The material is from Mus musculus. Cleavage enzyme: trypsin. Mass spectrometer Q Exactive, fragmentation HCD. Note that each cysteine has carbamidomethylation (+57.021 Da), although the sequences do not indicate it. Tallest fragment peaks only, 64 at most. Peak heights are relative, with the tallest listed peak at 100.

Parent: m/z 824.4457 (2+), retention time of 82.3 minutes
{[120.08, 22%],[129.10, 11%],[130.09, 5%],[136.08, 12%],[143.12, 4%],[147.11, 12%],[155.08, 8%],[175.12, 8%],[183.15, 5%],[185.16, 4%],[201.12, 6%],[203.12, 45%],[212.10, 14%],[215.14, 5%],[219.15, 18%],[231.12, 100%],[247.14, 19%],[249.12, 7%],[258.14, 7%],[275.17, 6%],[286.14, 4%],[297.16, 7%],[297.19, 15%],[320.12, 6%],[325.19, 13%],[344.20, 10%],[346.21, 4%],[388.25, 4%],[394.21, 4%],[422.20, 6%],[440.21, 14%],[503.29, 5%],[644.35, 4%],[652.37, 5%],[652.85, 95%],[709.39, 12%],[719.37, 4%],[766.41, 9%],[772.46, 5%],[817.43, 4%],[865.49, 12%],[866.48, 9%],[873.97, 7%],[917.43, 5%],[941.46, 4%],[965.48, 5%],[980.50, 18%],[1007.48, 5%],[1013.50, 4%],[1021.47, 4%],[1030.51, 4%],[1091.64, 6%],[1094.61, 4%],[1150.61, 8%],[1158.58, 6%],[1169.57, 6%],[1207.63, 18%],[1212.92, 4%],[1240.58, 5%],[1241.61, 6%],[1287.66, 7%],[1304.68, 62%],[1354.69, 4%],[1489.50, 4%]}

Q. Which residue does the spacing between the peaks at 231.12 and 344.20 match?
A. The gap amounts to 113.08; the matching residue is leucine or isoleucine (L/I) at residue mass 113.08.

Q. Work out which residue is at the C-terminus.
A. That is lysine (K).

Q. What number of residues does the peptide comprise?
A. Number of residues: 15.

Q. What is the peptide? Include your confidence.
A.
* MVIPGGIDVNTYLQK	confident, 99%

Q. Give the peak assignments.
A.
m/z 231.12: b2+
m/z 652.85: y12++
m/z 1304.68: y12+
m/z 203.12: a2+
m/z 980.50: y8+
m/z 1207.63: y11+
m/z 440.21: int PGGID
m/z 212.10: int PGG
m/z 325.19: int IPGG
m/z 147.11: y1+
m/z 136.08: imm(Y)
m/z 709.39: y13++
m/z 129.10: y1-H2O+
m/z 344.20: b3+
m/z 766.41: y6+
m/z 1150.61: y10+
m/z 155.08: int PG
m/z 258.14: y2-NH3+
m/z 1287.66: y12-NH3+
m/z 275.17: y2+
m/z 130.09: y1-NH3+
m/z 652.37: y5+
m/z 388.25: y3+
m/z 286.14: int GID

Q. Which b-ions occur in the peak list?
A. b2 and b3.